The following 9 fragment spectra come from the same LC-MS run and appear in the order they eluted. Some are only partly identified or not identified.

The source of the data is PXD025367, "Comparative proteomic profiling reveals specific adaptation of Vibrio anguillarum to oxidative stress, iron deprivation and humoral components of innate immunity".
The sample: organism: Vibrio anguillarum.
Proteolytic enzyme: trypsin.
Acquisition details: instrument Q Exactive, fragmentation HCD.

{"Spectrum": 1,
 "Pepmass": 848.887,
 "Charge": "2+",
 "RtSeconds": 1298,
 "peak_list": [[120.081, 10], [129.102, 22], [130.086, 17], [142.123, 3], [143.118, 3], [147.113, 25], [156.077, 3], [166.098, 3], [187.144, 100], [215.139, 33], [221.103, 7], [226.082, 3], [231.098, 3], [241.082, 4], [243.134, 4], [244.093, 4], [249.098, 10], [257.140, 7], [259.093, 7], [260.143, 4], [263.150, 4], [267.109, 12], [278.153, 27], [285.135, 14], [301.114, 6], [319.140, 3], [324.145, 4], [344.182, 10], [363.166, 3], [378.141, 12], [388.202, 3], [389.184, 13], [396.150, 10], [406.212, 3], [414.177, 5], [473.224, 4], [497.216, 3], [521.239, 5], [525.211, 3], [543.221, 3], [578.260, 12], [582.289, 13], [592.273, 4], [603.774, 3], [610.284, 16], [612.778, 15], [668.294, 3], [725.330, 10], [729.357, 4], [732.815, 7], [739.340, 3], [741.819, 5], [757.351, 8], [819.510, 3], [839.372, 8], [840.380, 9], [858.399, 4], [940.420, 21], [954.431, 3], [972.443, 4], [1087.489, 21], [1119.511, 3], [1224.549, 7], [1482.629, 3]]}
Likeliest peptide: TIEEHFTNFGN(+0.98)QMK (firm)
Monoisotopic mass: 1695.7563 Da | Bonds covered: 12 of 13
Matched peaks: 147.113 y1 | 278.153 y2 | 406.212 y3 | 521.239 y4 | 578.260 y5 | 725.330 y6 | 839.372 y7 | 940.420 y8 | 1087.489 y9 | 1224.549 y10 | 612.778 y10^2 | 1482.629 y12 | 741.819 y12^2 | 215.139 b2 | 344.182 b3 | 473.224 b4 | 610.284 b5 | 757.351 b6 | 858.399 b7 | 972.443 b8 | 1119.511 b9 | 129.102 y1-H2O | 130.086 y1-NH3 | 260.143 y2-H2O | 388.202 y3-H2O | 389.184 y3-NH3 | 603.774 y10-H2O^2 | 668.294 y11-H2O^2 | 732.815 y12-H2O^2 | 592.273 b5-H2O | 739.340 b6-H2O | 954.431 b8-H2O | 187.144 a2 | 582.289 a5 | 729.357 a6 | 840.380 p-NH3^2 | 231.098 int(EE-CO) | 241.082 int(EE-H2O) | 243.134 int(IE) | 244.093 int(N(+0.98)Q) | 249.098 int(EH-H2O) | 257.140 int(HF-CO) | 259.093 int(EE) | 267.109 int(EH) | 285.135 int(HF) | 301.114 int(GN(+0.98)Q) | 319.140 int(NFG) | 363.166 int(FTN) | 378.141 int(EEH-H2O) | 396.150 int(EEH) | 414.177 int(EHF) | 543.221 int(EEHF) | 120.081 immonium F

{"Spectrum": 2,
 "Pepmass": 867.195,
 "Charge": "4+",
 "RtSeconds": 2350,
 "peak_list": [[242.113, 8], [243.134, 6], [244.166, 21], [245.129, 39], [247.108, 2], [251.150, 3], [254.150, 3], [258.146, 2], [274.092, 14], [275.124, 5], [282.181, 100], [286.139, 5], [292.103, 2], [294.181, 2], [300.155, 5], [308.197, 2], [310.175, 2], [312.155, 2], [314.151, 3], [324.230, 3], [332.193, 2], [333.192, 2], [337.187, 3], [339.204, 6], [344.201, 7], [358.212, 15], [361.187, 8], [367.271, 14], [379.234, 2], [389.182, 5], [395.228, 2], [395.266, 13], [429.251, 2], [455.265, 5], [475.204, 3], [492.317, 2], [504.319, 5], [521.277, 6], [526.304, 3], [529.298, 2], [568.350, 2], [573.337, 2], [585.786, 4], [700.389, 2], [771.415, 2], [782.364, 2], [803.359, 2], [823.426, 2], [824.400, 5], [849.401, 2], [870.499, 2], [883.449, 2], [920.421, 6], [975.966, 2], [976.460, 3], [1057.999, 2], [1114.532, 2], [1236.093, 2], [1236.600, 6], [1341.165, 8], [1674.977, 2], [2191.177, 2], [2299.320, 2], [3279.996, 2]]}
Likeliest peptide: GSPFPLALPLPFLYIHHTYEPNRPC(+57.02)HSFR picked at isotope +2 (good)
Monoisotopic mass: 3462.7448 Da | Bonds covered: 8 of 28
Matched peaks: 803.359 y6 | 585.786 y9^2 | 782.364 y12^2 | 975.966 y15^2 | 1236.093 y19^2 | 824.400 y19^3 | 1341.165 y21^2 | 242.113 b3 | 389.182 b4 | 361.187 a4 | 976.460 y15^2 iso1 | 1236.600 y19^2 iso1

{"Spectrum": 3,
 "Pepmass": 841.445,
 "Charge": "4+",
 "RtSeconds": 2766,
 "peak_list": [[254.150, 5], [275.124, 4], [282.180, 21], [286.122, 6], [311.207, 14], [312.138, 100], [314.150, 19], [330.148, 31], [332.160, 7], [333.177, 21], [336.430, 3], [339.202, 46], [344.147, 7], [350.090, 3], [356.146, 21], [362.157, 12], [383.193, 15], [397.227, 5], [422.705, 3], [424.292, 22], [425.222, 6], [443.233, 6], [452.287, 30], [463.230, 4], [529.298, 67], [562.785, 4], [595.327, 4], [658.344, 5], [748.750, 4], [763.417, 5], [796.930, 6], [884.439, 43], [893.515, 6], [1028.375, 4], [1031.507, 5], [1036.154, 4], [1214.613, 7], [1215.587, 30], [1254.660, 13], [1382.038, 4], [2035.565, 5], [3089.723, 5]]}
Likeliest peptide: SHHPPQGTVTVLPALGLPMTLPSFPEQ(+0.98)PVGEK (good)
Monoisotopic mass: 3361.7380 Da | Bonds covered: 9 of 31
Matched peaks: 333.177 y3 | 529.298 y5 | 658.344 y6 | 884.439 y8 | 1031.507 y9 | 1215.587 y11 | 362.157 b3 | 1254.660 b12 | 796.930 b16^2 | 344.147 b3-H2O | 254.150 int(PVG) | 282.180 int(LPA) | 312.138 int(PMT-H2O) | 314.150 int(PSF-H2O) | 330.148 int(PMT) | 332.160 int(PSF) | 339.202 int(PALG) | 356.146 int(PEQ(+0.98)) | 383.193 int(Q(+0.98)PVG) | 443.233 int(LPMT) | 452.287 int(PALGL)

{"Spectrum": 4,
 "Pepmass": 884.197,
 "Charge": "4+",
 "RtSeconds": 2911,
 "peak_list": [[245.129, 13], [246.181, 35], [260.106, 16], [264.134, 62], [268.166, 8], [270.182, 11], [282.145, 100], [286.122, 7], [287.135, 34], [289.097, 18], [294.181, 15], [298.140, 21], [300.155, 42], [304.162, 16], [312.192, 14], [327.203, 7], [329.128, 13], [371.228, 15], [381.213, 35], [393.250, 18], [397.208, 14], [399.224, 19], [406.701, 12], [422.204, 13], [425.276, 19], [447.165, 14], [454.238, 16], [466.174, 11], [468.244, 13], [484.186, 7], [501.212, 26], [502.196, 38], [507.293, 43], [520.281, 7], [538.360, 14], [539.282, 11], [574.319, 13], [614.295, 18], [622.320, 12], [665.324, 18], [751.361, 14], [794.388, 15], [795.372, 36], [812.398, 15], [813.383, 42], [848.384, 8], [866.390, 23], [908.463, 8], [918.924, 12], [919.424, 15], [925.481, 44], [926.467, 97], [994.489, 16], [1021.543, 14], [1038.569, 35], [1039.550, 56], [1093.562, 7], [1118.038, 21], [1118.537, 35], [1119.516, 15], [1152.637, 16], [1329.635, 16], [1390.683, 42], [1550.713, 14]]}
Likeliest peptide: IPGMSQ(+0.98)PTILLFPTTVSAQC(+57.02)PAEVKDEDNFVK (speculative); else IPGMSQPTILLFPTTVSAQC(+57.02)PAEVKDEDNFVK picked at isotope +1 (speculative); else IPGMSQPTILLFPTTVSAQ(+0.98)C(+57.02)PAEVKDEDNFVK (speculative)
Matched peaks for the leading candidate: 246.181 y2 | 393.250 y3 | 507.293 y4 | 622.320 y5 | 751.361 y6 | 866.390 y7 | 994.489 y8 | 1093.562 y9 | 1390.683 y12 | 1550.713 y13 | 918.924 y16^2 | 1118.038 y20^2 | 268.166 b3 | 813.383 b8 | 926.467 b9 | 1039.550 b10 | 1152.637 b11 | 848.384 y7-H2O | 795.372 b8-H2O | 908.463 b9-H2O | 1021.543 b10-H2O | 282.145 int(PTT-H2O) | 286.122 int(PGM) | 287.135 int(SAQ) | 294.181 int(PTI-H2O) | 298.140 int(PAE) | 300.155 int(PTT) | 312.192 int(PTI) | 329.128 int(C(+57.02)PA) | 397.208 int(PAEV) | 399.224 int(PTTV) | 425.276 int(PTIL) | 447.165 int(SAQC(+57.02)) | 502.196 int(PGMSQ(+0.98)) | 538.360 int(PTILL) | 919.424 y16^2 iso1 | 1118.537 y20^2 iso1

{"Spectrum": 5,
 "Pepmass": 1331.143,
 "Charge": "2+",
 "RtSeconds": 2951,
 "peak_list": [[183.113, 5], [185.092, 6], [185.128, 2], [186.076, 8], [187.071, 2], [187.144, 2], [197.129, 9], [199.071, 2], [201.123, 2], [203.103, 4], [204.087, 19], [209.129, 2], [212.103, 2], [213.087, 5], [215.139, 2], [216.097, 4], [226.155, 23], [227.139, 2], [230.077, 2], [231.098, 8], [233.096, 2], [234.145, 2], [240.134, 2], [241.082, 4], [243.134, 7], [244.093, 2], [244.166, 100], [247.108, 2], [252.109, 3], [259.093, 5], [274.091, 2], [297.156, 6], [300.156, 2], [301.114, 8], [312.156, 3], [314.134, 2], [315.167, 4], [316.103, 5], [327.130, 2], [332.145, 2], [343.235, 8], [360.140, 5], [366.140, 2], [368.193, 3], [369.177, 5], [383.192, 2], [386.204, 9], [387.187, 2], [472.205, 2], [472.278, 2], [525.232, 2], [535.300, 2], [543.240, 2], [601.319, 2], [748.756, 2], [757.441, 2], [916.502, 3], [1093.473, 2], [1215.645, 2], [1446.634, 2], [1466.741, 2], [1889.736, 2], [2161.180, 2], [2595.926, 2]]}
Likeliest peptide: AGN(+0.98)GLESYTMAVNHLADLTTEEVPK (good)
Monoisotopic mass: 2660.2640 Da | Bonds covered: 10 of 24
Matched peaks: 244.166 y2 | 343.235 y3 | 472.278 y4 | 601.319 y5 | 916.502 y8 | 1215.645 y11 | 1466.741 y13 | 244.093 b3 | 301.114 b4 | 543.240 b6 | 1446.634 b14 | 226.155 y2-H2O | 227.139 y2-NH3 | 525.232 b6-H2O | 216.097 a3 | 185.092 int(TT-H2O) | 185.128 int(LA) | 187.071 int(AD) | 187.144 int(LT-CO) | 197.129 int(VP) | 203.103 int(TT) | 213.087 int(TE-H2O) | 215.139 int(LT) | 230.077 int(GN(+0.98)G) | 231.098 int(TE) | 233.096 int(TM) | 241.082 int(EE-H2O) | 243.134 int(LE) | 252.109 int(NH) | 259.093 int(EE) | 300.156 int(GLE) | 314.134 int(TTE-H2O) | 332.145 int(TTE) | 360.140 int(TEE) | 387.187 int(GLES)

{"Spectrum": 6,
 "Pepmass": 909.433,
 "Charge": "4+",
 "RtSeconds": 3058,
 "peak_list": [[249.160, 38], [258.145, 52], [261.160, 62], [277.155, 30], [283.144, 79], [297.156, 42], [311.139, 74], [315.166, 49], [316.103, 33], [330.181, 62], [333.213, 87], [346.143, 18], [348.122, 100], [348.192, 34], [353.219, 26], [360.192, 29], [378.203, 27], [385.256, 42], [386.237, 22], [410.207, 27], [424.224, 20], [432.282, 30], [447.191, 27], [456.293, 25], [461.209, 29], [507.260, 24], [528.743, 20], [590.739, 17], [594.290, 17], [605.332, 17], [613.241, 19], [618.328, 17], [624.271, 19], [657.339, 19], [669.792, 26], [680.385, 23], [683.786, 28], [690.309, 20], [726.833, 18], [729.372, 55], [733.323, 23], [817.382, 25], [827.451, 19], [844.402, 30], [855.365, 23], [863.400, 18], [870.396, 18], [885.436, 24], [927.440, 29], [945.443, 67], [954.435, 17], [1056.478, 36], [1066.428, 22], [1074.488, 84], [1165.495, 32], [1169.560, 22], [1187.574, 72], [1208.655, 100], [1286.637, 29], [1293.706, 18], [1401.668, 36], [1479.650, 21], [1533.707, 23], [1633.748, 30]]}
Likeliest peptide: LSNVN(-17.03)QMEHGETGVVFYLTMDVLETDC(+57.02)HVVSK (speculative); else LSNVNQ(-17.03)MEHGETGVVFYLTMDVLETDC(+57.02)HVVSK (speculative)
Positional isomers that this scan does not fully resolve.
Matched peaks for the leading candidate: 333.213 y3 | 432.282 y4 | 729.372 y6 | 844.402 y7 | 945.443 y8 | 1074.488 y9 | 1187.574 y10 | 594.290 y10^2 | 1286.637 y11 | 1401.668 y12 | 1633.748 y14 | 817.382 y14^2 | 315.166 b3 | 1479.650 b14 | 863.400 b16^2 | 927.440 y8-H2O | 1056.478 y9-H2O | 528.743 y9-H2O^2 | 1169.560 y10-H2O | 297.156 b3-H2O | 258.145 int(TGV) | 346.143 int(MDV) | 348.122 int(TMD) | 360.192 int(YLT-H2O) | 378.203 int(YLT) | 410.207 int(VFY) | 424.224 int(FYL) | 447.191 int(TMDV) | 461.209 int(LTMD)

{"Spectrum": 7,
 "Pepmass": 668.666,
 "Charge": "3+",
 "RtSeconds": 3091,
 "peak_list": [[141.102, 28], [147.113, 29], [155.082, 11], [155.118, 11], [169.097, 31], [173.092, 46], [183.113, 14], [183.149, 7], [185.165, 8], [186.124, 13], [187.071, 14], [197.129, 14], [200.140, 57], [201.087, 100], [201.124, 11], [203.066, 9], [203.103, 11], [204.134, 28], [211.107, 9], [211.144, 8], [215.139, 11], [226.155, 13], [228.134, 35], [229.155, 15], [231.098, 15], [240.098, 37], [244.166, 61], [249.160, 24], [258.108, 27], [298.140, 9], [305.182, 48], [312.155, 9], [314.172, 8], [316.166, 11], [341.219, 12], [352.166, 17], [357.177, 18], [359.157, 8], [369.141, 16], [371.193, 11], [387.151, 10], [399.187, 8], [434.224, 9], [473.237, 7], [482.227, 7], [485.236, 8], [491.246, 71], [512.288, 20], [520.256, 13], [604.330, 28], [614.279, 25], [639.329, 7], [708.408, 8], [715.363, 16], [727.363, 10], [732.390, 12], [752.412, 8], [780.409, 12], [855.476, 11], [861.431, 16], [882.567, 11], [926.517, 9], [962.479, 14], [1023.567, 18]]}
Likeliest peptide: NLQ(+0.98)QEISDLTEQIGETGK (good)
Monoisotopic mass: 2002.9695 Da | Bonds covered: 14 of 17
Matched peaks: 147.113 y1 | 204.134 y2 | 305.182 y3 | 434.224 y4 | 491.246 y5 | 604.330 y6 | 732.390 y7 | 861.431 y8 | 962.479 y9 | 228.134 b2 | 357.177 b3 | 485.236 b4 | 614.279 b5 | 727.363 b6 | 186.124 y2-H2O | 473.237 y5-H2O | 715.363 y7-NH3 | 211.107 b2-NH3 | 200.140 a2 | 359.157 int(TEQ) | 369.141 int(Q(+0.98)QE-H2O) | 371.193 int(LQ(+0.98)Q) | 387.151 int(Q(+0.98)QE)

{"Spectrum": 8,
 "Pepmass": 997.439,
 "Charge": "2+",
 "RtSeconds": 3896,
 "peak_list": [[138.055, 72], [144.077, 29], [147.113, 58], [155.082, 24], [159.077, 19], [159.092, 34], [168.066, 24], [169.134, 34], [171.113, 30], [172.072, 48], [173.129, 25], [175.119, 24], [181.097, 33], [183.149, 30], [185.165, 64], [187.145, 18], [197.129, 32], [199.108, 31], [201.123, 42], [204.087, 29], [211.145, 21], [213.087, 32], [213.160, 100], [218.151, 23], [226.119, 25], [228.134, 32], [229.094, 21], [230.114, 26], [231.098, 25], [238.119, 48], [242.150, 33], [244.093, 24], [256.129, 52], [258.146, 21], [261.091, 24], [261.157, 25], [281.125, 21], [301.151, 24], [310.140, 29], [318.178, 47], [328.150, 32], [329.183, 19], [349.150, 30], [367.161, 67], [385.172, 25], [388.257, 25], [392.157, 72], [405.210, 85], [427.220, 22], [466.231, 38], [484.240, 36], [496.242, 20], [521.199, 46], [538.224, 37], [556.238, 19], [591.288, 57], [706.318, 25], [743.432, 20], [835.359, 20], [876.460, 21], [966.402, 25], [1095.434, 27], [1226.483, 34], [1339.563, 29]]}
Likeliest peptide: (+43.01)-QGPTEVLMEMEDWSGNK (good)
Monoisotopic mass: 1992.8557 Da | Bonds covered: 14 of 16
Matched peaks: 147.113 y1 | 261.157 y2 | 318.178 y3 | 405.210 y4 | 591.288 y5 | 706.318 y6 | 835.359 y7 | 966.402 y8 | 1095.434 y9 | 1226.483 y10 | 1339.563 y11 | 172.072 b1 | 229.094 b2 | 556.238 b5 | 301.151 y3-NH3 | 538.224 b5-H2O | 144.077 a1 | 238.119 int(GPT-H2O) | 256.129 int(GPT) | 310.140 int(PTE-H2O) | 328.150 int(PTE) | 385.172 int(GPTE) | 427.220 int(PTEV) | 159.092 immonium W

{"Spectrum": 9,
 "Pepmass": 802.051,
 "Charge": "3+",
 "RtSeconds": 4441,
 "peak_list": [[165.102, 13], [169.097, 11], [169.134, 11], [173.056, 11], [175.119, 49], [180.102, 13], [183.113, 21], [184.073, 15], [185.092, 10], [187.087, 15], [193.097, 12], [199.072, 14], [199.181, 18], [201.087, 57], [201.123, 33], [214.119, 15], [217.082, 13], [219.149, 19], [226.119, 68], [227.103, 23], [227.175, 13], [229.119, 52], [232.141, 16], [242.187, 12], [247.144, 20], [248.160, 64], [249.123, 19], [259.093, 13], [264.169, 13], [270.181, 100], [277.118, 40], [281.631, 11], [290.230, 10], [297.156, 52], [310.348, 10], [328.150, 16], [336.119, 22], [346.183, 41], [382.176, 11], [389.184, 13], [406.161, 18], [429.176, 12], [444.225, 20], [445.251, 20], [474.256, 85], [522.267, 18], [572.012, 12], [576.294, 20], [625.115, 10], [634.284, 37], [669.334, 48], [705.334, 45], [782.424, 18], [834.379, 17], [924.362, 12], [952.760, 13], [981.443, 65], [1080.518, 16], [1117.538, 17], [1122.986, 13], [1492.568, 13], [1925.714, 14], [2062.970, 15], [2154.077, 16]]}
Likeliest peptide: LDVFDTTVNMWVFEEMVNGR picked at isotope +2 (good)
Monoisotopic mass: 2401.1083 Da | Bonds covered: 10 of 19
Matched peaks: 175.119 y1 | 232.141 y2 | 346.183 y3 | 445.251 y4 | 576.294 y5 | 705.334 y6 | 834.379 y7 | 981.443 y8 | 1080.518 y9 | 229.119 b2 | 201.123 a2 | 406.161 int(FEE)